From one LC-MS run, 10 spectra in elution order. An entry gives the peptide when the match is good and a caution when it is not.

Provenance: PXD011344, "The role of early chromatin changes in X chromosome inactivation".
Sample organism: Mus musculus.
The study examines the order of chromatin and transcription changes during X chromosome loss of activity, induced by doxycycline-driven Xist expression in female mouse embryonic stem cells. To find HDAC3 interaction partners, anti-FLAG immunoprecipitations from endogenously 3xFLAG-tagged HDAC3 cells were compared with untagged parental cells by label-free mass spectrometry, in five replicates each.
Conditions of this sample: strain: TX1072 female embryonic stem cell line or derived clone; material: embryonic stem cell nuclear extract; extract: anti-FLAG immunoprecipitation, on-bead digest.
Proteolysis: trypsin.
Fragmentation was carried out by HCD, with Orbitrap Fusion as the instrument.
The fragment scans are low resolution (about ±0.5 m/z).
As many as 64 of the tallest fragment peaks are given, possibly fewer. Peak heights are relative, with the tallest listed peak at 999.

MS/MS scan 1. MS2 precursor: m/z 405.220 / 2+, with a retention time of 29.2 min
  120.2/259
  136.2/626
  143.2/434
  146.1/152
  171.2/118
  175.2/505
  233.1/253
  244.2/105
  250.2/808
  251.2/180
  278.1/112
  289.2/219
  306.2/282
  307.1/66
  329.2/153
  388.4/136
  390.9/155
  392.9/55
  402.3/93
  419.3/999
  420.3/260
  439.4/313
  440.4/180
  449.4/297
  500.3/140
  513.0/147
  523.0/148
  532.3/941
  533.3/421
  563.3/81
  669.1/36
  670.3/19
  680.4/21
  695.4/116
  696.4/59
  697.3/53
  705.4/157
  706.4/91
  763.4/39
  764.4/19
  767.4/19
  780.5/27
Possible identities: no peptide assigned

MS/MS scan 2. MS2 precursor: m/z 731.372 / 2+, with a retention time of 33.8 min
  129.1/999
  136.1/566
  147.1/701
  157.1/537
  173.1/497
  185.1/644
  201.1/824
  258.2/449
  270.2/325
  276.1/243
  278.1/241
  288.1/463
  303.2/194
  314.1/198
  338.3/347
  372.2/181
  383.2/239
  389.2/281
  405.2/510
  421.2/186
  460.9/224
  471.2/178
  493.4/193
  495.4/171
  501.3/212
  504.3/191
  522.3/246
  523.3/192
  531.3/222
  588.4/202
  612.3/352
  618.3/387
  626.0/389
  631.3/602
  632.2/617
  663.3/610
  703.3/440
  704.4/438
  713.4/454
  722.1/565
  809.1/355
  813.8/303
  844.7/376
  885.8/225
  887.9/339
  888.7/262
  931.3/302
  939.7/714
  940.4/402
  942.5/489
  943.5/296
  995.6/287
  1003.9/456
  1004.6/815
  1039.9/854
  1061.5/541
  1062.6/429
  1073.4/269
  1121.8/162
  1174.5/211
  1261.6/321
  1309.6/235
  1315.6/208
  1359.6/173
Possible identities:
- AESLSDKLNDLEK (prob. 90%)
Theoretical neutral mass: 1460.7359 Da
Matched intensity: 37%
Cleavages seen: 8 of 12
Protein: Citron Rho-interacting kinase (Cit, P49025)
Peak annotations:
| m/z | ion |
|---|---|
| 129.1 | y1-H2O |
| 201.1 | b2 |
| 147.1 | y1 |
| 631.3 | y11++ |
| 722.1 | p-H2O++ |
| 1061.5 | y9 |
| 173.1 | a2 |
| 288.1 | b3 |
| 1062.6 | y9 M+1 |
| 618.3 | y5 |
| 270.2 | b3-H2O |
| 1261.6 | y11 |
| 389.2 | y3 |
| 1073.4 | b10 |
| 522.3 | y9-H2O++ |
| 276.1 | y2 |
| 383.2 | b4-H2O |
| 531.3 | y9++ |
| 1174.5 | y10 |
| 1315.6 | b12 |
| 504.3 | y4 |
| 421.2 | y7-H2O++ |
| 372.2 | y3-NH3 |

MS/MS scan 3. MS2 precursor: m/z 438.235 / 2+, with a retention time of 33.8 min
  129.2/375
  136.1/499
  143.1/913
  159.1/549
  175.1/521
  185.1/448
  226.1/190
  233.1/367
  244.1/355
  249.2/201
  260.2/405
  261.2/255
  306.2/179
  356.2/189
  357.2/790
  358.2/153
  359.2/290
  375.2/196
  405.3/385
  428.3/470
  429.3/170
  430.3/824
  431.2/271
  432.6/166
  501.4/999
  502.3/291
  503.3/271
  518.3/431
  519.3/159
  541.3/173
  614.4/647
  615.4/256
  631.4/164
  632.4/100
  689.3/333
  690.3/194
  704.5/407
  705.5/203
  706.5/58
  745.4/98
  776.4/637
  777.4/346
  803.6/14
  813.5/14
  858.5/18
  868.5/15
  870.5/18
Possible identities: unknown

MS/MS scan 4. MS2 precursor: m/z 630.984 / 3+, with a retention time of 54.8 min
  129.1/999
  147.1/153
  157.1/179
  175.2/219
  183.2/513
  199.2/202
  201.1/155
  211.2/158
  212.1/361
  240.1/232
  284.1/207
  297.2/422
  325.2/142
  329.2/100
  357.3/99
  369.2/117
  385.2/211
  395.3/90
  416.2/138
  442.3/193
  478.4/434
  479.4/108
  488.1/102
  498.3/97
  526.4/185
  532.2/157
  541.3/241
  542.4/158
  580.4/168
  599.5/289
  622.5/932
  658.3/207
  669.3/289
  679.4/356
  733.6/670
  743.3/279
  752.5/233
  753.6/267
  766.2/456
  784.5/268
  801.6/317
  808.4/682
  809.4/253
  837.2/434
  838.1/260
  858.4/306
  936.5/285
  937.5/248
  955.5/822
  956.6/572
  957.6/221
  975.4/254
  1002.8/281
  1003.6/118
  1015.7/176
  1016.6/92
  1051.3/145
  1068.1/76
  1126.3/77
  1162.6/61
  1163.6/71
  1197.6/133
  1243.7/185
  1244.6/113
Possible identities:
- RLDFFEKPDYEYLR (prob. 99%)
Theoretical neutral mass: 1889.9312 Da
Matched intensity: 37%
Cleavages seen: 10 of 13
Protein: Casein kinase I isoform gamma-1 (Csnk1g1, Q8BTH8)
Peak annotations:
| m/z | ion |
|---|---|
| 129.1 | a1 |
| 955.5 | y7 |
| 808.4 | b6 |
| 956.6 | y7 M+1 |
| 478.4 | y7++ |
| 679.4 | b5 |
| 858.4 | y6 |
| 936.5 | b7 |
| 743.3 | y5 |
| 809.4 | b6 M+1 |
| 541.3 | y12+++ |
| 175.2 | y1 |
| 385.2 | b3 |
| 157.1 | y1-H2O |
| 580.4 | y4 |
| 532.2 | b4 |
| 357.3 | a3 |

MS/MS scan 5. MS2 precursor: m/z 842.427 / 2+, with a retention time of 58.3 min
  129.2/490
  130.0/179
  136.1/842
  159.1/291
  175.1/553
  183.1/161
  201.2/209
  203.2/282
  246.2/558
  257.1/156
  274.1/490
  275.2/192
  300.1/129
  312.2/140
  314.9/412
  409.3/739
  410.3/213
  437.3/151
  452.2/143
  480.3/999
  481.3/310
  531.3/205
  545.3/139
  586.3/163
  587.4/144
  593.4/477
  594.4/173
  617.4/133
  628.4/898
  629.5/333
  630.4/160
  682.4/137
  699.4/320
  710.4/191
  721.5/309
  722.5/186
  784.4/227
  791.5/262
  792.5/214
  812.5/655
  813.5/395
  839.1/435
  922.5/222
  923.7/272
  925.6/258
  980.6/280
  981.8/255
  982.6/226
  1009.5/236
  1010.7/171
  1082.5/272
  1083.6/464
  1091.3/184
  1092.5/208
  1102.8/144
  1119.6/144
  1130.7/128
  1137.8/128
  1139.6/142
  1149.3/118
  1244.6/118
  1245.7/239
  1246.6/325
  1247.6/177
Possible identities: none found

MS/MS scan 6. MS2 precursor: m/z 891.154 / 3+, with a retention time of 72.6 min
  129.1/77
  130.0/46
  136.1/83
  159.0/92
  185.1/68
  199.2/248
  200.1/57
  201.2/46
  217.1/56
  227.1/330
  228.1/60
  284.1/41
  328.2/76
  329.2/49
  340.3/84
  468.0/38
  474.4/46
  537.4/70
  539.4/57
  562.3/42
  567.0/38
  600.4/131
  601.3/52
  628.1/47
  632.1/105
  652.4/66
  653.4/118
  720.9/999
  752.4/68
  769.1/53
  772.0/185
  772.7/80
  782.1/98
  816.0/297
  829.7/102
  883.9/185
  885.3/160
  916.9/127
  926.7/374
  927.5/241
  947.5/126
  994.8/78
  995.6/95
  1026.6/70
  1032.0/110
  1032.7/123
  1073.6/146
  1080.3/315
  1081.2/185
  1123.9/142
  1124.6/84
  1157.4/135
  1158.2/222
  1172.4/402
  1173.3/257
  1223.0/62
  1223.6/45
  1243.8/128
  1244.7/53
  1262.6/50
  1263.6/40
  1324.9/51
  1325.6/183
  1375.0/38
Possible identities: unidentified

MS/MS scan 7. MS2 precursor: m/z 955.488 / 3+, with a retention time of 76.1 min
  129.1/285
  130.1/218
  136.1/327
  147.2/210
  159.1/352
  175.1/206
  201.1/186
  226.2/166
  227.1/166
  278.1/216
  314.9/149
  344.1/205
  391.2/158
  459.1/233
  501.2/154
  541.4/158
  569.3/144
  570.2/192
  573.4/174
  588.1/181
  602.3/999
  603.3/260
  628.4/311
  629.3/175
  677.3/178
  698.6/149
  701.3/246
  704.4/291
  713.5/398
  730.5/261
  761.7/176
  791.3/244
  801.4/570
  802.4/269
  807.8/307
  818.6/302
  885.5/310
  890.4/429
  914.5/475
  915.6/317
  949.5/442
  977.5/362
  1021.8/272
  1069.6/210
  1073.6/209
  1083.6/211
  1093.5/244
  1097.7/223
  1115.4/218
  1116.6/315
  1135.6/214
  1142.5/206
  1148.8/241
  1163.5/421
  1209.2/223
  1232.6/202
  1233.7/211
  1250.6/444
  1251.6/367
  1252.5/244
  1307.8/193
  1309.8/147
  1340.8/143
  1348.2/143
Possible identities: no reliable match

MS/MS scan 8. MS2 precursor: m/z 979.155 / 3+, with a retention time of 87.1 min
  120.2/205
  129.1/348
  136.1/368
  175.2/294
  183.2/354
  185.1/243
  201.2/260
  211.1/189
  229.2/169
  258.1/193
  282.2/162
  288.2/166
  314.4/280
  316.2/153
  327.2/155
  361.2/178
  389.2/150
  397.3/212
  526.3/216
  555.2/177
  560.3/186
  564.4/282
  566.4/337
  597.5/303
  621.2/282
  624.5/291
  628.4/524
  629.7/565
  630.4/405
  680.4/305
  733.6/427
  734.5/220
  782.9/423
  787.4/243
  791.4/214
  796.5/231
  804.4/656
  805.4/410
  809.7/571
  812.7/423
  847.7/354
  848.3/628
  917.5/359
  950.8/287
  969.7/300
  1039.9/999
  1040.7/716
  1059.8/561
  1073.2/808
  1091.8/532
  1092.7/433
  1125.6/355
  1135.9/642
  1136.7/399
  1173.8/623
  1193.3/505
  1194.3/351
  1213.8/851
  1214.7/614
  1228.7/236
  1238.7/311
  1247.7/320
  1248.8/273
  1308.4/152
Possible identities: none found

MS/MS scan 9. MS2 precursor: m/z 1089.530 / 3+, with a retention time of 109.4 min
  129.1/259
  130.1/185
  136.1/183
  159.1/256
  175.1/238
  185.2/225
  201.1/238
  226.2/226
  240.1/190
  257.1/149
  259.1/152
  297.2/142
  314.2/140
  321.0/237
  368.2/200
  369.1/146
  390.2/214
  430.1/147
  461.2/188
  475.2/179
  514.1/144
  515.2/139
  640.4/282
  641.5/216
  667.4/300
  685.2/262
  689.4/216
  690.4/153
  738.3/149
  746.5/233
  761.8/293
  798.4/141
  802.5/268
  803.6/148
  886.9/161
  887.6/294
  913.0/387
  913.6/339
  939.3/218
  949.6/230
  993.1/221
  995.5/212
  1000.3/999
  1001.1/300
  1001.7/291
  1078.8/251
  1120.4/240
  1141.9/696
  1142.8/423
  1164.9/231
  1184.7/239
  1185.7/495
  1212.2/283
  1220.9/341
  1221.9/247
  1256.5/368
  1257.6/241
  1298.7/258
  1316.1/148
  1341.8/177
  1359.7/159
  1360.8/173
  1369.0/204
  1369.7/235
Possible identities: no peptide assigned

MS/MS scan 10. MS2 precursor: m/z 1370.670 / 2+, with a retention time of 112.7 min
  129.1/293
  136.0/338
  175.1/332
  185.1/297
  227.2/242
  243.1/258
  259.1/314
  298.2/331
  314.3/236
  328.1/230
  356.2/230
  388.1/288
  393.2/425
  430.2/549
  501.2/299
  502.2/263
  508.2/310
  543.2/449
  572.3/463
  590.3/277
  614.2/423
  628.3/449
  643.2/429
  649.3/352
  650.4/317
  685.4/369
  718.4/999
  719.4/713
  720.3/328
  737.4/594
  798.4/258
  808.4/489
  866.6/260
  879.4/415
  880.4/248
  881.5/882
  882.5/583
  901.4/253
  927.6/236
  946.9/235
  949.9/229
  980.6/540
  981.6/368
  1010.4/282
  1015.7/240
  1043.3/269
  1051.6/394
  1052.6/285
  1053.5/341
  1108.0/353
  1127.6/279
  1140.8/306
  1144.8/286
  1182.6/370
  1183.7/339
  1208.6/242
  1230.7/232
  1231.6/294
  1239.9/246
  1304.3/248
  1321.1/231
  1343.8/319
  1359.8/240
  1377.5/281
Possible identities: none found